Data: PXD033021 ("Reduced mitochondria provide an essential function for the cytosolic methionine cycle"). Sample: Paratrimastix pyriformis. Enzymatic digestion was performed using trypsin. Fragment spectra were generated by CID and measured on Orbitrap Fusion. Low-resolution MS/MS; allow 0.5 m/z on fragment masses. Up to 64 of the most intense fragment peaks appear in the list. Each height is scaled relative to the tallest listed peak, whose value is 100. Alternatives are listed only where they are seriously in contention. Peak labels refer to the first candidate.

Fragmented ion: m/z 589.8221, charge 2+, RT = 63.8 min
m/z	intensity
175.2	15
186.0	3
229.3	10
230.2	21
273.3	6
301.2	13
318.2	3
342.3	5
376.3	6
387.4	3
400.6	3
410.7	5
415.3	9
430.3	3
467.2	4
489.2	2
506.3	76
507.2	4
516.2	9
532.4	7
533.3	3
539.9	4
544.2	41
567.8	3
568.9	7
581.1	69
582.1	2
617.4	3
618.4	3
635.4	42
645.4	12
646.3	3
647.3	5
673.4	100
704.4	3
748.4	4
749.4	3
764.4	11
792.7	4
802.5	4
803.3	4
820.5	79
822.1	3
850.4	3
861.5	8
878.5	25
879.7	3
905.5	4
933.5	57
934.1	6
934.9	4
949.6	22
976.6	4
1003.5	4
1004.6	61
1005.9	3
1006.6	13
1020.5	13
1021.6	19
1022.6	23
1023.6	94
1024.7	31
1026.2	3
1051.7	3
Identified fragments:
ion	m/z
y_1 +R	175.2
y_4 +FIA	506.3
y_5 +E	635.4
y_5^2+	318.2
y_6 +E	764.4
y_7 +N	878.5
b_1 +[TMT6plex]-A	301.2
b_2 +N	415.3
b_3 +E	544.2
b_4 +E	673.4
b_5 +F	820.5
b_6 +I	933.5
b_7 +A	1004.6
y_3-NH3	342.3
y_4-NH3	489.2
y_5-H2O	617.4
y_7-NH3	861.5
b_5-H2O	802.5
a_1	273.3
a_2	387.4
a_3	516.2
a_4	645.4
a_6	905.5
a_7	976.6
prec-H2O^2+	581.1
y_4 13C	507.2
Putative peptide: [TMT6plex]-ANEEFIAR
Certainty: very high, 99%
Modified residues: a TMT 6/10/11-plex tag on the N-terminus
Elemental formula: C49[13C]4H84N13[15N]O16
Precursor error: +0.2 ppm
Explained intensity: 65%
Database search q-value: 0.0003
Organism: Paratrimastix pyriformis
Neutral mass: 1177.630 Da
Stretches of unproven order: none